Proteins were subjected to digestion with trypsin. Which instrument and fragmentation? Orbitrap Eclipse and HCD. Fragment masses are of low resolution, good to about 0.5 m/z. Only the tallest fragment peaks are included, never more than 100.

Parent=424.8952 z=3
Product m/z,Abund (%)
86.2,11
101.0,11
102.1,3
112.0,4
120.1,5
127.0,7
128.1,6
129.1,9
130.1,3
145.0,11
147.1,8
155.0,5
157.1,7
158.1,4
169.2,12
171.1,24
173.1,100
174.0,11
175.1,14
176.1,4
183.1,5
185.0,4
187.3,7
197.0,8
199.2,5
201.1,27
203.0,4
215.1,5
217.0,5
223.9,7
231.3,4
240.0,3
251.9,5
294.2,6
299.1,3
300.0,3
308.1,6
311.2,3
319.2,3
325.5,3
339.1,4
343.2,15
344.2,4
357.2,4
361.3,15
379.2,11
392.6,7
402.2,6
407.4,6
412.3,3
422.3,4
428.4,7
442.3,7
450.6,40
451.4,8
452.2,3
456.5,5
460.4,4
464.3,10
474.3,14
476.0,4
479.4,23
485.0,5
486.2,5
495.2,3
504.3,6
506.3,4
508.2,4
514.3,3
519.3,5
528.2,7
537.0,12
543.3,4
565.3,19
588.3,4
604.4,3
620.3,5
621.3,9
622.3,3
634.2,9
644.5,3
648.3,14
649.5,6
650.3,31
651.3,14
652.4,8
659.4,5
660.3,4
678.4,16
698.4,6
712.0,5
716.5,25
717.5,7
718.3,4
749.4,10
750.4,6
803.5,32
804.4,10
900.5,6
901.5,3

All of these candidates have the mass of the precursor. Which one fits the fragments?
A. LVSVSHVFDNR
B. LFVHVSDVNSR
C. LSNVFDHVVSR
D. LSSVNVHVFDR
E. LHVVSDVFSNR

Option C, LSNVFDHVVSR. Compare the matched b and y ions: 8 for A, 4 for B, 12 for C, 3 for D and 8 for E.

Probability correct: 0.95
Fragment annotation: 86.2 Imm-L/I, 120.1 Imm-F, 173.1 a2, 175.1 y1, 201.1 b2, 343.2 y3-H2O, 361.3 y3, 460.4 y4, 537.0 y9++